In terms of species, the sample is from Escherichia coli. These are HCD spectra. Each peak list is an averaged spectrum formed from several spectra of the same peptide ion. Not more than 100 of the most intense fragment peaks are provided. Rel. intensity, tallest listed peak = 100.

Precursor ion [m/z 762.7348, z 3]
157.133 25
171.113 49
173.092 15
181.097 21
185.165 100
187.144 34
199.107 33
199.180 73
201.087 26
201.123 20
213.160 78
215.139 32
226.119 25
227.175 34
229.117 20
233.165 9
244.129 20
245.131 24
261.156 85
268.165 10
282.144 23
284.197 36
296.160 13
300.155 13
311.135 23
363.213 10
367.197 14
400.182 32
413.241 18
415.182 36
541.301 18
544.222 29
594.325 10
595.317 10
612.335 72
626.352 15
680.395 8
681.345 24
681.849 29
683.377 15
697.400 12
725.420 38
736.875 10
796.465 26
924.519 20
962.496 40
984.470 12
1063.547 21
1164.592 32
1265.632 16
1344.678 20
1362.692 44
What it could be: {"VLAEQALAQPTTDELMTLVN(deam)K": "99%"}
Mods: deamidation on N20 | Molecular formula: C99H168N24O35S | Theoretical neutral mass: 2285.1825 Da | Species: Escherichia coli | Residues the ladder does not order: V1-L2, D13-K21
Labelled peaks: 171.113 int PT-CO, 173.092 int AE-CO, 181.097 int PT-H2O, 185.165 a2, 187.144 int TL-CO, 199.107 int PT, 201.087 int AE, 213.160 b2, 215.139 int TL, 226.119 int QP, 244.129 y2-H2O, 245.131 int LM, 282.144 int PTT-H2O, 284.197 b3, 300.155 int PTT, 400.182 int AEQA, 413.241 b4, 415.182 int PTTD, 541.301 b5, 544.222 int PTTDE, 594.325 b6-H2O, 595.317 b6-NH3, 612.335 b6, 681.849 y12(2+), 725.420 b7, 736.875 y13-H2O(2+), 796.465 b8, 924.519 b9, 1063.547 y9, 1164.592 y10, 1265.632 y11, 1344.678 y12-H2O, 1362.692 y12